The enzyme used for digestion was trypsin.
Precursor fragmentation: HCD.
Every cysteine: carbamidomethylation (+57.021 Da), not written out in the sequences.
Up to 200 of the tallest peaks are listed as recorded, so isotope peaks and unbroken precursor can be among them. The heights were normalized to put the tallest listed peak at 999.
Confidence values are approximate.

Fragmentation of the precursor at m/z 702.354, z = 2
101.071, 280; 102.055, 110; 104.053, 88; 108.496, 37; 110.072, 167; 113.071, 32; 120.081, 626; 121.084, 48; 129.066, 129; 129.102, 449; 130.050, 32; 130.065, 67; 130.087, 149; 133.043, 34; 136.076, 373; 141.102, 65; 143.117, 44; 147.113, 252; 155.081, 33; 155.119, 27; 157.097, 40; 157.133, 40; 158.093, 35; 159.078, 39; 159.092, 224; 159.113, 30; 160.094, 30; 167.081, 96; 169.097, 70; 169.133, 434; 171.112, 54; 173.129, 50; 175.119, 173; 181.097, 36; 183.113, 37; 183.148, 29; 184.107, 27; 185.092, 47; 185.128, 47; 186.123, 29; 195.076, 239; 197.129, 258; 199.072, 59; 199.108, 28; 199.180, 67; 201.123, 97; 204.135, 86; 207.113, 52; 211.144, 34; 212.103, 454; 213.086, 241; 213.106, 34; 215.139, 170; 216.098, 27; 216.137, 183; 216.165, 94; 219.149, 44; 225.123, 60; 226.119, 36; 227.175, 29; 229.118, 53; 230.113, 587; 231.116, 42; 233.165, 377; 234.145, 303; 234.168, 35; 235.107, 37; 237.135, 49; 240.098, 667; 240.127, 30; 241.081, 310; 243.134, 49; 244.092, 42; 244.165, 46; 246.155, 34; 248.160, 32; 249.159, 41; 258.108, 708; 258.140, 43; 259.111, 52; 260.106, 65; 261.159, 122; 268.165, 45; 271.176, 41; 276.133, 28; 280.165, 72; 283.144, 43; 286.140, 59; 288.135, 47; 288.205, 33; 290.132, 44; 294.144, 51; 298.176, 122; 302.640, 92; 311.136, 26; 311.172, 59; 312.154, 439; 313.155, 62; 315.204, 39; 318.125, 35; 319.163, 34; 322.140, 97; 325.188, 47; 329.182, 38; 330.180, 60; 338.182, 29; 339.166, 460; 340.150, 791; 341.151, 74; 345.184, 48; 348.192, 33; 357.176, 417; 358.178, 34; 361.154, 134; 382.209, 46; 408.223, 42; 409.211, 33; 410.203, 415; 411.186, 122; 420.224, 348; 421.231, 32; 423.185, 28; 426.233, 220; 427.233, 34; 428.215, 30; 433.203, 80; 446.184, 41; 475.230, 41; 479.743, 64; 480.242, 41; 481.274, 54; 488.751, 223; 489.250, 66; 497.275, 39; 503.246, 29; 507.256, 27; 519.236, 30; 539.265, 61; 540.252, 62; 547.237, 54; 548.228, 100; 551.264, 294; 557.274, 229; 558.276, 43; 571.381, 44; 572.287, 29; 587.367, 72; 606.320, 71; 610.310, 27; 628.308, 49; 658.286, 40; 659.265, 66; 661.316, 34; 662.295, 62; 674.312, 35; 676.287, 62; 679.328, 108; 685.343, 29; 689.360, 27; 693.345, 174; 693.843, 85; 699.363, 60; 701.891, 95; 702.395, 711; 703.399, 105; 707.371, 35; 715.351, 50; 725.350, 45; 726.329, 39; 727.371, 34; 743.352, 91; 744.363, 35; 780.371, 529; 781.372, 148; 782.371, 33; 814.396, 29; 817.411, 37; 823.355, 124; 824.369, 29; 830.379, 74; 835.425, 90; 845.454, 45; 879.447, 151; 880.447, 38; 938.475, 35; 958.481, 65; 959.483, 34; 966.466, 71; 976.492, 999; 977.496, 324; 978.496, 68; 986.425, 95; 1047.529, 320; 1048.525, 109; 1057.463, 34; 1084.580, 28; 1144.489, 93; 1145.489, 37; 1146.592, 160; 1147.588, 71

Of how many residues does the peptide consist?
12 residues long.

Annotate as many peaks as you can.
- 101.071: a1
- 102.055: imm. E
- 104.053: imm. M
- 129.102: y1-H2O
- 130.087: y1-NH3
- 141.102: internal-AP-CO
- 143.117: internal-VA-CO
- 147.113: y1
- 159.092: imm. W
- 160.094: imm. W iso1
- 169.097: internal-AP
- 169.133: internal-PV-CO
- 171.112: internal-VA
- 173.129: internal-VT-CO
- 183.113: internal-VT-H2O
- 197.129: internal-PV
- 201.123: internal-VT
- 216.137: y2-H2O
- 229.118: internal-EV
- 230.113: a2
- 231.116: a2 iso1
- 234.145: y2
- 240.098: b2-H2O
- 241.081: b2-NH3
- 258.108: b2
- 259.111: b2 iso1
- 260.106: internal-QM
- 268.165: internal-VAP
- 280.165: internal-PVT-H2O
- 290.132: internal-MW-CO
- 298.176: internal-PVT
- 318.125: internal-MW
- 329.182: a3
- 339.166: b3-H2O
- 340.150: b3-NH3
- 341.151: b3-NH3 iso1
- 357.176: b3
- 358.178: b3 iso1
- 361.154: internal-TQM
- 410.203: b4-H2O
- 411.186: b4-NH3
- 420.224: y3
- 421.231: y3 iso1
- 426.233: internal-PVTQ
- 427.233: internal-PVTQ iso1
- 428.215: b4
- 446.184: internal-QMW
- 479.743: y8-H2O(2+)
- 480.242: y8-H2O(2+) iso1
- 488.751: y8(2+)
- 489.250: y8(2+) iso1
- 507.256: b5-H2O
- 547.237: internal-TQMW
- 551.264: y4
- 557.274: internal-PVTQM
- 558.276: internal-PVTQM iso1
- 606.320: b6-H2O
- 661.316: y5-H2O
- 662.295: y5-NH3
- 679.328: y5
- 693.345: precursor-H2O(2+)
- 693.843: precursor-H2O(2+) iso1
- 707.371: b7-H2O
- 743.352: internal-PVTQMW
- 780.371: y6
- 781.372: y6 iso1
- 782.371: y6 iso2
- 835.425: b8-H2O
- 879.447: y7
- 880.447: y7 iso1
- 958.481: y8-H2O
- 959.483: y8-H2O iso1
- 966.466: b9-H2O
- 976.492: y8
- 977.496: y8 iso1
- 978.496: y8 iso2
- 1047.529: y9
- 1048.525: y9 iso1
- 1146.592: y10
- 1147.588: y10 iso1

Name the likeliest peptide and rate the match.
QEVAPVTQMWSK
How sure: firm, 99%
Next best: none close
Likely interfering peptide: IFSAYFQDNDGK [z=2] - y2 204.135, b2 261.159, y3 319.163, b3 348.192, y4 433.203, y5 548.228, y6 676.287, y7 823.355, y8 986.425, y9 1057.463, y10 1144.489